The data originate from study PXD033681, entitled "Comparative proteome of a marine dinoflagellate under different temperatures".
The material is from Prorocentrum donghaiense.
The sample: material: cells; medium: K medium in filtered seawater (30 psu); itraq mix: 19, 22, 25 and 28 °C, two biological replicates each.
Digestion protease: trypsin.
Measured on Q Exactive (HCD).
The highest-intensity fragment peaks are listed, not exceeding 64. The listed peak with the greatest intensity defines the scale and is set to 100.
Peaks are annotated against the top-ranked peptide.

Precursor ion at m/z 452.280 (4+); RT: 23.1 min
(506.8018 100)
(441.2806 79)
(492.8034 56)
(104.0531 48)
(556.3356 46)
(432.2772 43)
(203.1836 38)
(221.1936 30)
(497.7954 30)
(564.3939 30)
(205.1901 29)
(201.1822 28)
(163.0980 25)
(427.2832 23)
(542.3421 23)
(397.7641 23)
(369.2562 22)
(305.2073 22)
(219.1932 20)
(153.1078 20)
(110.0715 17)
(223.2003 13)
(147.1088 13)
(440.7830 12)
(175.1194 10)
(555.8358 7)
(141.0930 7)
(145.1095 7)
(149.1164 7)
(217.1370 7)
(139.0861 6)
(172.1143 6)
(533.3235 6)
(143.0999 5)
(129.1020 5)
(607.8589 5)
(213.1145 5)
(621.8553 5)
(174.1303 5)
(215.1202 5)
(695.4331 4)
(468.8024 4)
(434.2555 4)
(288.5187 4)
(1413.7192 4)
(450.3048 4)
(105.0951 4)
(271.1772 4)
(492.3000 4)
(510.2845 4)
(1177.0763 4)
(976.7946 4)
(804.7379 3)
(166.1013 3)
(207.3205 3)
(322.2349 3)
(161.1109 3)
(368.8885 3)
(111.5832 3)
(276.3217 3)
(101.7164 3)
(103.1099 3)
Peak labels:
mz,ion
564.39,y(2) +IK(itraq8)
695.43,y(3) +M
369.26,b(1)++ +(itraq8)-K(itraq8)
397.76,b(2)++ +G
441.28,b(3)++ +S
506.80,b(4)++ +M
556.34,b(5)++ +V
621.86,b(6)++ +M
432.28,b(3)-H2O++
497.80,b(4)-H2O++
104.05,immonium M
305.21,whole tag
Best candidate: (itraq8)-K(itraq8)GSMVMIK(itraq8)
Reliability: strong
Modifications: an iTRAQ 8-plex tag on the N-terminus, an iTRAQ 8-plex tag on K1 and an iTRAQ 8-plex tag on K8
Calculated monoisotopic mass: 1805.1035 Da
Matched intensity: 47%
Bond coverage: 6 of 7
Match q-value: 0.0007